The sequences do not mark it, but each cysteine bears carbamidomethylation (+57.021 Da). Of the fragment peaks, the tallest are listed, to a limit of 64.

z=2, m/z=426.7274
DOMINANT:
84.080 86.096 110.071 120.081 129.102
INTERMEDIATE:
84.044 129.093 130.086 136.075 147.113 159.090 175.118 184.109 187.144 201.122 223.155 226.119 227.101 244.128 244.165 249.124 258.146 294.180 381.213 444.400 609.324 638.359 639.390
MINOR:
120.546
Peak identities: y1-H2O 129.102, immonium K-NH3 84.080, immonium L/I 86.096, immonium F 120.081, y5 609.324, y1 147.113, y1-NH3 130.086, y3 381.213, b2-H2O 226.119, b2-NH3 227.101, b2 244.128, y2 294.180
Likeliest peptide: DKDISFK
Assignment confidence: 95%
Calculated mass: 851.4389 Da; Mass error: +1.6 ppm; Explained intensity: 65%; Bond coverage: 4 of 6; Protein match: Polo kinase (TGME49_252500, S8F7N5); Protein positions: 339-345; Measured neutral mass: 851.440 Da; Residues whose order the peaks leave open: D1-K2, D3-I4

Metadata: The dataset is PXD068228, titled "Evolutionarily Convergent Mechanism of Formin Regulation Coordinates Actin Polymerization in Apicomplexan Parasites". Sample from Toxoplasma gondii ME49. Sample details: strain: ME49; extract: in-gel tryptic digest. The protein sample was treated with trypsin for digestion. For these measurements the instrument was Orbitrap Eclipse.